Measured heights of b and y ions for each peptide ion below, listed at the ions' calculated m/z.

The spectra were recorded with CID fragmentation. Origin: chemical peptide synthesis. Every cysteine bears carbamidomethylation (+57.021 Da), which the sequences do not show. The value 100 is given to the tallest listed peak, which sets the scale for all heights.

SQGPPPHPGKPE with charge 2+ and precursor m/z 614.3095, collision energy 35
216.098 | 10.00 "b2",
245.113 | 62.01 "y2",
273.119 | 6.00 "b3",
370.172 | 2.00 "b4",
373.208 | 7.00 "y3",
381.201 | 1.00 "y7++",
429.727 | 5.00 "y8++",
430.230 | 6.00 "y4",
467.225 | 3.00 "b5",
478.253 | 46.00 "y9++",
492.257 | 2.00 "b10++",
506.764 | 100.00 "y10++",
527.282 | 87.99 "y5",
540.783 | 10.00 "b11++",
570.793 | 7.00 "y11++",
664.341 | 2.00 "y6",
701.337 | 74.02 "b7",
761.394 | 9.00 "y7",
798.389 | 1.00 "b8",
855.411 | 4.00 "b9",
858.447 | 18.01 "y8",
955.500 | 20.00 "y9",
983.506 | 77.00 "b10",
1012.521 | 43.99 "y10"

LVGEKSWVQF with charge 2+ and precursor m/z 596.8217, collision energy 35
213.160 | 14.00 "b2",
270.181 | 1.00 "b3",
294.145 | 18.99 "y2",
393.213 | 4.00 "y3",
399.224 | 10.00 "b4",
400.719 | 2.00 "b7++",
450.253 | 10.00 "b8++",
462.235 | 2.00 "y7++",
490.745 | 3.00 "y8++",
514.282 | 100.00 "b9++",
527.319 | 9.00 "b5",
540.280 | 8.00 "y9++",
579.293 | 18.99 "y4",
614.351 | 5.00 "b6",
666.325 | 4.00 "y5",
794.420 | 9.00 "y6",
800.430 | 13.00 "b7",
899.499 | 68.99 "b8",
923.462 | 2.00 "y7",
980.484 | 58.98 "y8",
1027.557 | 16.00 "b9",
1079.552 | 1.00 "y9"

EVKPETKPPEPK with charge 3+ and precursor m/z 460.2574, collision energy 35
244.166 | 17.00 "y2",
284.160 | 6.00 "y5++",
398.732 | 20.00 "y7++",
454.266 | 100.00 "b4",
511.779 | 3.00 "y9++",
567.314 | 12.00 "y5",
568.303 | 14.00 "b10++",
575.827 | 2.00 "y10++",
583.309 | 3.00 "b5"

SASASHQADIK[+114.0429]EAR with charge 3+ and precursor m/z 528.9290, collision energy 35
159.076 | 3.00 "b2",
175.119 | 2.00 "y1",
246.108 | 4.00 "b3",
271.122 | 2.00 "b6++",
309.172 | 4.00 "y4++",
365.714 | 12.00 "y5++",
375.199 | 8.00 "y3",
423.227 | 5.00 "y6++",
428.183 | 3.00 "b9++",
458.746 | 7.00 "y7++",
484.725 | 6.00 "b10++",
522.775 | 29.00 "y8++",
541.237 | 2.00 "b6",
591.305 | 8.00 "y9++",
605.794 | 3.00 "b11++",
617.337 | 11.00 "y4",
634.821 | 15.00 "y10++",
669.295 | 1.00 "b7",
670.339 | 18.99 "y11++",
705.834 | 7.00 "b13++",
713.855 | 100.00 "y12++",
730.421 | 3.00 "y5",
740.332 | 2.00 "b8",
749.374 | 3.00 "y13++",
845.448 | 2.00 "y6",
855.359 | 6.00 "b9",
968.443 | 2.00 "b10"

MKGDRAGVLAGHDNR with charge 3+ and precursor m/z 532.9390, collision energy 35
175.119 | 3.00 "y1",
260.143 | 3.00 "b2",
271.128 | 5.00 "y4++",
289.162 | 31.01 "y2",
299.638 | 6.00 "y5++",
335.157 | 6.00 "y6++",
391.699 | 7.00 "y7++",
404.189 | 6.00 "y3",
408.213 | 5.00 "b8++",
432.191 | 5.00 "b4",
441.233 | 2.00 "y8++",
464.755 | 15.00 "b9++",
469.744 | 1.00 "y9++",
500.274 | 31.01 "b10++",
505.262 | 2.00 "y10++",
541.248 | 5.00 "y4",
583.313 | 12.00 "y11++",
588.292 | 2.00 "b5",
597.314 | 5.00 "b12++",
598.269 | 22.00 "y5",
640.826 | 3.00 "y12++",
654.828 | 66.02 "b13++",
669.306 | 100.00 "y6",
711.849 | 4.00 "b14++",
716.351 | 1.00 "b7",
733.385 | 13.00 "y14++",
782.390 | 3.00 "y7",
815.419 | 6.00 "b8",
928.503 | 5.00 "b9",
999.540 | 3.00 "b10",
1056.562 | 3.00 "b11"

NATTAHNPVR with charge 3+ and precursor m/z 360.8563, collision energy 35
186.087 | 17.00 "b2",
243.145 | 2.00 "y4++",
287.135 | 2.00 "b3",
298.643 | 1.00 "b6++",
311.675 | 2.00 "y5++",
347.193 | 12.00 "y6++",
371.240 | 4.00 "y3",
397.717 | 25.00 "y7++",
448.241 | 100.00 "y8++",
483.759 | 10.00 "y9++",
485.283 | 2.00 "y4"

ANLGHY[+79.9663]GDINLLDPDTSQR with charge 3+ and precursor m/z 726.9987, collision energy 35
352.172 | 11.00 "y6++",
390.210 | 3.00 "y3",
397.155 | 1.00 "b7++",
409.686 | 4.00 "y7++",
454.669 | 1.00 "b8++",
466.228 | 3.00 "y8++",
491.257 | 6.00 "y4",
511.211 | 2.00 "b9++",
522.770 | 5.00 "y9++",
568.232 | 23.00 "b10++",
579.791 | 6.00 "y10++",
606.284 | 5.00 "y5",
624.774 | 100.00 "b11++",
636.333 | 3.00 "y11++",
681.316 | 68.99 "b12++",
703.337 | 85.01 "y6",
738.830 | 20.00 "b13++",
787.356 | 2.00 "b14++",
793.303 | 1.00 "b7",
818.364 | 89.01 "y7",
843.872 | 1.00 "y14++",
844.869 | 4.00 "b15++",
895.393 | 5.00 "b16++",
908.330 | 7.00 "b8",
912.402 | 1.00 "y15++",
931.448 | 48.00 "y8",
938.909 | 2.00 "b17++",
940.912 | 4.00 "y16++",
997.454 | 2.00 "y17++",
1002.939 | 3.00 "b18++",
1021.414 | 12.00 "b9",
1044.532 | 4.00 "y9",
1135.457 | 12.00 "b10",
1158.575 | 2.00 "y10",
1248.541 | 9.00 "b11",
1361.625 | 1.00 "b12",
1476.652 | 4.00 "b13"

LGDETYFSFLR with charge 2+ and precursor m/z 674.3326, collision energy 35
286.140 | 14.00 "b3",
288.203 | 9.00 "y2",
415.182 | 17.00 "b4",
435.271 | 27.00 "y3",
467.245 | 1.00 "y7++",
516.230 | 18.99 "b5",
522.303 | 72.02 "y4",
531.766 | 4.00 "y8++",
589.280 | 6.00 "y9++",
617.791 | 2.00 "y10++",
669.372 | 70.02 "y5",
679.293 | 2.00 "b6",
826.362 | 17.00 "b7",
832.435 | 100.00 "y6",
913.394 | 9.00 "b8",
933.483 | 68.02 "y7",
1060.462 | 6.00 "b9",
1062.526 | 16.00 "y8",
1173.546 | 10.00 "b10",
1177.552 | 16.00 "y9",
1234.574 | 14.00 "y10"

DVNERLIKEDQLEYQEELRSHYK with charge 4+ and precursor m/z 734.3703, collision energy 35
310.176 | 15.59 "y2",
311.503 | 3.90 "y7+++",
329.146 | 2.60 "b3",
354.517 | 2.60 "y8+++",
402.230 | 14.28 "y6++",
447.235 | 2.60 "y3",
451.558 | 1.30 "y10+++",
458.188 | 3.90 "b4",
466.751 | 12.99 "y7++",
484.780 | 6.49 "b8++",
485.260 | 3.90 "b12+++",
494.572 | 5.19 "y11+++",
528.274 | 1.30 "b13+++",
531.272 | 6.49 "y8++",
532.267 | 2.60 "y12+++",
534.267 | 7.79 "y4",
549.301 | 16.88 "b9++",
595.302 | 10.39 "y9++",
606.815 | 66.21 "b10++",
613.295 | 5.19 "y14+++",
614.289 | 27.27 "b5",
625.315 | 2.60 "b15+++",
656.310 | 2.60 "y15+++",
668.329 | 12.99 "b16+++",
670.844 | 10.39 "b11++",
676.833 | 64.94 "y10++",
690.368 | 12.99 "y5",
699.008 | 51.95 "y16+++",
711.343 | 5.19 "b17+++",
727.373 | 7.79 "b6",
741.355 | 27.27 "y11++",
774.397 | 3.90 "y18+++",
791.907 | 15.59 "b13++",
797.897 | 70.12 "y12++",
801.071 | 3.90 "b19+++",
803.452 | 9.09 "y6",
826.431 | 38.96 "y19+++",
830.082 | 7.79 "b20+++",
840.457 | 100.00 "b7",
861.926 | 71.44 "y13++",
873.439 | 6.49 "b14++",
875.768 | 83.11 "b21+++",
907.459 | 77.93 "y21+++",
919.439 | 64.94 "y14++",
930.123 | 59.72 "b22+++",
932.495 | 9.09 "y7",
968.552 | 22.08 "b8",
983.961 | 74.02 "y15++",
1001.989 | 11.69 "b16++",
1048.008 | 27.27 "y16++",
1061.537 | 9.09 "y8",
1066.511 | 19.48 "b17++",
1097.595 | 5.19 "b9",
1104.550 | 2.60 "y17++",
1123.053 | 1.30 "b18++",
1189.596 | 3.90 "y9",
1201.103 | 6.49 "b19++",
1212.622 | 6.49 "b10",
1244.619 | 7.79 "b20++",
1313.149 | 6.49 "b21++",
1352.659 | 2.60 "y10"

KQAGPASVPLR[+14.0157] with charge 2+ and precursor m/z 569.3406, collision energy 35
189.135 | 13.00 "y1",
241.640 | 1.00 "b5++",
257.161 | 8.00 "b2",
293.190 | 1.00 "y5++",
302.219 | 8.00 "y2",
328.198 | 7.00 "b3",
328.708 | 2.00 "y6++",
377.235 | 5.00 "y7++",
385.219 | 9.00 "b4",
399.271 | 37.99 "y3",
405.745 | 4.00 "y8++",
418.735 | 4.00 "b9++",
441.264 | 4.00 "y9++",
475.277 | 4.00 "b10++",
482.272 | 3.00 "b5",
498.340 | 18.01 "y4",
505.293 | 34.01 "y10++",
553.309 | 18.01 "b6",
585.372 | 21.00 "y5",
640.341 | 4.00 "b7",
656.409 | 5.00 "y6",
739.410 | 12.00 "b8",
753.462 | 41.99 "y7",
810.483 | 52.98 "y8",
836.462 | 4.00 "b9",
881.520 | 100.00 "y9",
949.547 | 15.00 "b10",
1009.579 | 32.01 "y10"